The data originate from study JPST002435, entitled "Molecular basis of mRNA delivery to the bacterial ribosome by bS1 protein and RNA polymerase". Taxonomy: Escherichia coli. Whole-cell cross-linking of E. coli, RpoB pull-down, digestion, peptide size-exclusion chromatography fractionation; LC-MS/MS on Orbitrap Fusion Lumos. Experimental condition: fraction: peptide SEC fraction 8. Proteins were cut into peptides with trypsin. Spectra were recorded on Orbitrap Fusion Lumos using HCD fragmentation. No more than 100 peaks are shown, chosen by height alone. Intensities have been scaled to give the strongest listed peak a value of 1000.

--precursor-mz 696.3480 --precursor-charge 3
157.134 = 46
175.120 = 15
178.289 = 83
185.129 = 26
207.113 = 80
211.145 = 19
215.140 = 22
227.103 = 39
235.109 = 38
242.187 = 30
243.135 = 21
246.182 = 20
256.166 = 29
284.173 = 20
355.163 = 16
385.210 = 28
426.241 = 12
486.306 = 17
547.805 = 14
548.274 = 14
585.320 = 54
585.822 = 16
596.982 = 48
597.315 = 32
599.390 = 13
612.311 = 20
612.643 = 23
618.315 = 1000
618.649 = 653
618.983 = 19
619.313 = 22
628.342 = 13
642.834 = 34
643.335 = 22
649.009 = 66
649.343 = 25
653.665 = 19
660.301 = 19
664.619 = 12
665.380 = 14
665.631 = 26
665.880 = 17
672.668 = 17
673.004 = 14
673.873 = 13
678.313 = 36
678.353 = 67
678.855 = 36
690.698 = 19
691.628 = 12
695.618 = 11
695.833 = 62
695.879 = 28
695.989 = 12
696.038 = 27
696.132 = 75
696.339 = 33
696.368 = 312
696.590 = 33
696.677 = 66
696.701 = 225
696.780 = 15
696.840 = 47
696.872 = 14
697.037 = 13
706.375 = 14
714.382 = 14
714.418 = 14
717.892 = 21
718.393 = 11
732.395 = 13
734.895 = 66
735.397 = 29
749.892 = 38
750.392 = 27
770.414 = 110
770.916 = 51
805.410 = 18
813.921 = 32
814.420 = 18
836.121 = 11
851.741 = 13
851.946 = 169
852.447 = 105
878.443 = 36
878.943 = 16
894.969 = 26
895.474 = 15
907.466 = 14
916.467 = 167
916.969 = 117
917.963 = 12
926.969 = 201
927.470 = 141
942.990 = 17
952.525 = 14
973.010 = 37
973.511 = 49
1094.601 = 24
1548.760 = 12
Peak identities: 175.120 = y1 | 207.113 = a2 | 235.109 = b2 | 426.241 = y7++ | 486.306 = y4 | 547.805 = y10++ | 599.390 = y5 | 618.315 = y17+++ | 618.649 = y17+++ iso1 | 618.983 = y17+++ iso2 | 619.313 = y17+++ iso3 | 672.668 = y18+++ | 673.004 = y18+++ iso1 | 678.313 = b13-H2O++ | 706.375 = y13++ | 714.418 = y6 | 717.892 = y14-CH4SO++ | 718.393 = y14-CH4SO++ iso1 | 749.892 = y14++ | 750.392 = y14++ iso1 | 805.410 = y15-NH3++ | 813.921 = y15++ | 814.420 = y15++ iso1 | 878.443 = y16++ | 878.943 = y16++ iso1 | 894.969 = y17-CH4SO++ | 895.474 = y17-CH4SO++ iso1 | 926.969 = y17++ | 927.470 = y17++ iso1 | 952.525 = y8 | 1094.601 = y10
Rank 1: AYPEQSM[Oxidation]AVAATHDLPTLR (confidence 0.99)
Formula: C90H143N25O30S
Error: +3.3 ppm
Bonds covered: 13 of 18
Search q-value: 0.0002
Protein: 4-alpha-glucanotransferase (malQ, P15977)
Measured neutral mass: 2086.022 Da